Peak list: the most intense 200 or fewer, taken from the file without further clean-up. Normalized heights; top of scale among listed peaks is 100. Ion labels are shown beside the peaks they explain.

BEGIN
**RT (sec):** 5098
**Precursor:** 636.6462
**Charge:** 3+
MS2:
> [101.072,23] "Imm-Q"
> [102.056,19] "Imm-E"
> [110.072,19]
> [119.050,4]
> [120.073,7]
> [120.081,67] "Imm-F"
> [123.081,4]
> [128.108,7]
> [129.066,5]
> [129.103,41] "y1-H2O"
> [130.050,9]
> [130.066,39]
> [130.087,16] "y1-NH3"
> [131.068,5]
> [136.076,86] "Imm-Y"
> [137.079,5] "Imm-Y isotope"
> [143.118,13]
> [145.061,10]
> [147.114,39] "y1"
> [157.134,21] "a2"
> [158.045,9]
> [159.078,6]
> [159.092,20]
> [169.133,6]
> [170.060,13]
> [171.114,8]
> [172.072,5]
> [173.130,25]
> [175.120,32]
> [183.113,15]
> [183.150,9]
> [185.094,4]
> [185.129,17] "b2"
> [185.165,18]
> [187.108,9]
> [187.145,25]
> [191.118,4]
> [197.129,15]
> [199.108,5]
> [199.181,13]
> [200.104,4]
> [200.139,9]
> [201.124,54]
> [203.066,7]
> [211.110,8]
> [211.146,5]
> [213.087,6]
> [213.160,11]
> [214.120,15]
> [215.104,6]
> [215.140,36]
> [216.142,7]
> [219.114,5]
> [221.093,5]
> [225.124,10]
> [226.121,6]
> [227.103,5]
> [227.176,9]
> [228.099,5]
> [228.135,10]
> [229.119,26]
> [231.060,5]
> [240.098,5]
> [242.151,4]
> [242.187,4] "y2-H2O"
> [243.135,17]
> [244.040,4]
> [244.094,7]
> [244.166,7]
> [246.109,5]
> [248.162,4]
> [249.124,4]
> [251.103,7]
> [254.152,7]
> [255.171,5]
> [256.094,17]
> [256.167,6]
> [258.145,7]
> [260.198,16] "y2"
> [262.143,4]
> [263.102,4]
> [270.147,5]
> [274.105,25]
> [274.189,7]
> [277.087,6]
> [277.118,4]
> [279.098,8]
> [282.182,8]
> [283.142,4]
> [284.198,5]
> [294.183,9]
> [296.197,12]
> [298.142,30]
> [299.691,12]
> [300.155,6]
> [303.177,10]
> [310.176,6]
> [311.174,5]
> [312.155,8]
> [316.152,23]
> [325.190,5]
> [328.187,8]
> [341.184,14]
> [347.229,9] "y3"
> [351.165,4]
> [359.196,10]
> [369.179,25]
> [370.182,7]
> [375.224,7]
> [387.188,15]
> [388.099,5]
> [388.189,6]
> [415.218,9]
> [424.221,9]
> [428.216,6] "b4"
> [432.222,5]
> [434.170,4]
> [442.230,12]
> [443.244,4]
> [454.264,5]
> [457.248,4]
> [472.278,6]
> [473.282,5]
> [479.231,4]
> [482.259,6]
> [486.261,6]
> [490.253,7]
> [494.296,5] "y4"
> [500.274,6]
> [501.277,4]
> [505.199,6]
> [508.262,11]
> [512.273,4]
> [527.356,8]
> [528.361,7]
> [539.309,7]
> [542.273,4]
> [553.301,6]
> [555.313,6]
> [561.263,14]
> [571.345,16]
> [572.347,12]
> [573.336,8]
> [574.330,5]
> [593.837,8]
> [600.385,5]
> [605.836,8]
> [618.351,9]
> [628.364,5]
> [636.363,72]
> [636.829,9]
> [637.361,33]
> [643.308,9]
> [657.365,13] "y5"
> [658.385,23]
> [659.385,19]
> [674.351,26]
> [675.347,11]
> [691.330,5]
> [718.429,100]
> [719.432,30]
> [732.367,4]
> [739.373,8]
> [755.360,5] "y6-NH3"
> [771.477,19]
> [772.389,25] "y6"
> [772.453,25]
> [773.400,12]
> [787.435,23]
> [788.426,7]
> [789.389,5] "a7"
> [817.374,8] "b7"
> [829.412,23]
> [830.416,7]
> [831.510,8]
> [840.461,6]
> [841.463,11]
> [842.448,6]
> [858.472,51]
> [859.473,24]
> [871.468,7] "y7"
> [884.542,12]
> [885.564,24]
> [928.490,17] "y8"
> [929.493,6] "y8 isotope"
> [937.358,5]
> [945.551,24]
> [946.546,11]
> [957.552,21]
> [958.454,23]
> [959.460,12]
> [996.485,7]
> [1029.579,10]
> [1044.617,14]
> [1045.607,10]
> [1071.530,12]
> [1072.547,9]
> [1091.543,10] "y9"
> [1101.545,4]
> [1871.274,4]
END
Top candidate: IAQDLEM(ox)YGVN(deam)YFSIK - 95%
Modifications: oxidation on M7 and deamidation on N11
Chemical formula: C87H130N18O28S
Calculated monoisotopic mass: 1906.9023 Da
Mass error: +7.6 ppm
Bond coverage: 11 of 15
Protein match: Moesin (MSN, P26038)
Protein's organism: Homo sapiens
Observed mass: 1906.917 Da

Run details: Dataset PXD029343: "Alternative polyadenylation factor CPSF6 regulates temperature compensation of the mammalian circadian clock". Sample: Homo sapiens. The study asks how knockdown of the polyadenylation factor CPSF6 alters temperature compensation of the circadian clock in human U-2 OS cells. Control (non-silencing shRNA) and CPSF6 knockdown cells were grown at 32, 37 and 39 °C in four replicates each. Proteomes were compared alongside 3′-end RNA-seq. Recorded for this sample: strain: U-2 OS; material: cells. Protease used: trypsin. Mass spectrometer: Q Exactive HF. Fragmentation method: HCD.